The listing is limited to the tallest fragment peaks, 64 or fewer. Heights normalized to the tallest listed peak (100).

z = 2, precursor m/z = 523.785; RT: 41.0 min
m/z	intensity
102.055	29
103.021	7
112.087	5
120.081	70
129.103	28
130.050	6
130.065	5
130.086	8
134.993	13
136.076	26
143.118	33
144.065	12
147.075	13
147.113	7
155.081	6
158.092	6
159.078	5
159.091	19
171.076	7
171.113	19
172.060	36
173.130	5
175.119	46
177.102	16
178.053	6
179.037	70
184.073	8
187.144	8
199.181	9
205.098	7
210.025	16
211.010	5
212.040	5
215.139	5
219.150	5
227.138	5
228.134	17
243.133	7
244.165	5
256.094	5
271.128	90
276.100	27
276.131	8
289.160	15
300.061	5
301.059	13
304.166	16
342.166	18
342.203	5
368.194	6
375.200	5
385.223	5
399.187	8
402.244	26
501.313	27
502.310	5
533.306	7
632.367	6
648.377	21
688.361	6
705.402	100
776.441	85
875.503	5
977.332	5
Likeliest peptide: (ac)-EVAGFVLNR
Probability correct: 0.99
Mods: acetylation on the N-terminus
Elemental formula: C47H75N13O14
Explained intensity: 65%
Peaks accounted for:
ion	m/z
imm. E	102.055
imm. R-NH3	112.087
imm. F	120.081
internal VA-CO	143.118
a1	144.065
y1-NH3	158.092
internal VA	171.113
b1	172.060
y1	175.119
internal GF-CO	177.102
internal GF	205.098
internal LN	228.134
a2	243.133
b2	271.128
internal AGF	276.131
y2	289.160
internal GFV	304.166
b3	342.166
internal VAGF	375.200
y3-NH3	385.223
b4	399.187
y3	402.244
y4	501.313
y5	648.377
y6	705.402
y7	776.441
y8	875.503

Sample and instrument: The sample was prepared from Homo sapiens. Experimental condition: run type: fraction series; material: post-mortem brain tissue; clinical group: dementia; fraction: ERLIC fraction 05. The digesting enzyme was trypsin. How were the ions fragmented? By HCD.